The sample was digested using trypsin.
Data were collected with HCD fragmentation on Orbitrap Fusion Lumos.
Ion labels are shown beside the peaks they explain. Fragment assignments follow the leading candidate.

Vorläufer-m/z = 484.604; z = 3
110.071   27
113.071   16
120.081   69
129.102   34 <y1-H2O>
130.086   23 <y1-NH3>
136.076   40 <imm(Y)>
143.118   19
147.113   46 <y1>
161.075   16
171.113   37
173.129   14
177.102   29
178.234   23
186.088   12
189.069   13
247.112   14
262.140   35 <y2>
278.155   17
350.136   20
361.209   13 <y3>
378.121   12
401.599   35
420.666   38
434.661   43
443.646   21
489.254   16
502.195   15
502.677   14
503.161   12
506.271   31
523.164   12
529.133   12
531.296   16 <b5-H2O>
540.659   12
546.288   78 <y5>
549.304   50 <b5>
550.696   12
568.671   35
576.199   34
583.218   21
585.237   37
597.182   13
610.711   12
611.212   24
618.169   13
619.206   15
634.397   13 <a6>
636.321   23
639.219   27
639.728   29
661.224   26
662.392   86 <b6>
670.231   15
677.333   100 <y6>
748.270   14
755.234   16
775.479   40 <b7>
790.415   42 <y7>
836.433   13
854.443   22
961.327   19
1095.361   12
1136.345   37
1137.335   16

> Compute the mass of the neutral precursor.
Computed: 1450.790 Da. Method: (m/z − 1.00728) × 3.

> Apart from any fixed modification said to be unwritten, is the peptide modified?
No, none.

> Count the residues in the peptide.
Length: 13 residues.

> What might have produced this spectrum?
KGISYLLMGQVDK
Assignment confidence: 99%

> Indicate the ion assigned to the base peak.
The m/z 677.333 peak is y6, meaning the last 6 residues (MGQVDK), charge 1+.

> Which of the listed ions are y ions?
y1, y2, y3, y5, y6 and y7.